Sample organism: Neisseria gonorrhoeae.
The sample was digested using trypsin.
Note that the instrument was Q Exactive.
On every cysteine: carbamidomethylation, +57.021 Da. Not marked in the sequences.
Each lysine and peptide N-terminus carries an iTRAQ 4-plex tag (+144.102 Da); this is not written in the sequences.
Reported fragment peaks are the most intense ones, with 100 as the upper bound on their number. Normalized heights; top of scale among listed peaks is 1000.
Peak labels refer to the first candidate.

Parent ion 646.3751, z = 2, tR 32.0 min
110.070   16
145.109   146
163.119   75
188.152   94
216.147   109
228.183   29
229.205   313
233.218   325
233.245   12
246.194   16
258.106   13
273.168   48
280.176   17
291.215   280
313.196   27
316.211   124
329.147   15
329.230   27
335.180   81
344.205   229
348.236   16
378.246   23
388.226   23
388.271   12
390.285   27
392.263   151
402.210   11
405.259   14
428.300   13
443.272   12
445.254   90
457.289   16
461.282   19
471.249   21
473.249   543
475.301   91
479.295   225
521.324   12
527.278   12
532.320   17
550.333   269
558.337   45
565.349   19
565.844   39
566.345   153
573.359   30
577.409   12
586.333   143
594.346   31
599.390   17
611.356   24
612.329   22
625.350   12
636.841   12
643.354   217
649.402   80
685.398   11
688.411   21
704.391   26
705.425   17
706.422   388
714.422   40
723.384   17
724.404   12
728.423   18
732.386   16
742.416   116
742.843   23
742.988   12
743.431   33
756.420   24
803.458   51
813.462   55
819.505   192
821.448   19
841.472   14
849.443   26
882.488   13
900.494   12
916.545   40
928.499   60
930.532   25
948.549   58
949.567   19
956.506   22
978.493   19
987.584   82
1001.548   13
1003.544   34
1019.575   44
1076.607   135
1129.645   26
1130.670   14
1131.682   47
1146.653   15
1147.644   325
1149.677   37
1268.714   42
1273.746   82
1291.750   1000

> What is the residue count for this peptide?
Its length is 11 residues.

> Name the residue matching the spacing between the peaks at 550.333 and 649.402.
A gap of 99.069 fits valine (V), residue mass 99.068.

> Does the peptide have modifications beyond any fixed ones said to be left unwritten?
None.

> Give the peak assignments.
- 145.11: cleaved tag
- 188.15: a1
- 216.15: b1
- 258.11: internal-GAE
- 273.17: b2
- 291.22: y1
- 316.21: a3
- 344.21: b3
- 392.26: y2
- 445.25: a4
- 461.28: y3-H2O
- 473.25: b4
- 479.30: y3
- 532.32: y4-H2O
- 550.33: y4
- 558.34: a5
- 586.33: b5
- 643.35: b6
- 649.40: y5
- 688.41: y6-H2O
- 706.42: y6
- 742.42: b7
- 813.46: b8
- 819.51: y7
- 882.49: b9-H2O
- 900.49: b9
- 930.53: y8-H2O
- 948.55: y8
- 1001.55: b10
- 1076.61: y10
- 1291.75: precursor

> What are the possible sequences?
1. AGAEIGVASTK (0.99)

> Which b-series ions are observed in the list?
b1, b2, b3, b4, b5, b6, b7, b8, b9 and b10.

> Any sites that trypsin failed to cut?
Missed cleavages: none.